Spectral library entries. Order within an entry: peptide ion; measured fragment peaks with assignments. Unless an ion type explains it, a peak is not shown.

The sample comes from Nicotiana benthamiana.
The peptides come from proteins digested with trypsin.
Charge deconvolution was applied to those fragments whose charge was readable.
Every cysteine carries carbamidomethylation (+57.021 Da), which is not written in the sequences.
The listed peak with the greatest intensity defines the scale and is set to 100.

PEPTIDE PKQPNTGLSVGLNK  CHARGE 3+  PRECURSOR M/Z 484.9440
	[101.071, 57] = imm. Q
	[129.102, 100] = y1-H2O
	[130.086, 23] = y1-NH3
	[147.113, 32] = y1
	[226.155, 20] = b2
	[244.129, 19] = y2-NH3
	[261.155, 37] = y2
	[354.214, 21] = b3
	[431.261, 68] = y4
	[530.329, 23] = y5
	[617.362, 94] = y6
	[723.375, 21] = b7
	[730.446, 16] = y7
	[787.467, 20] = y8
Estimated confidence: near certain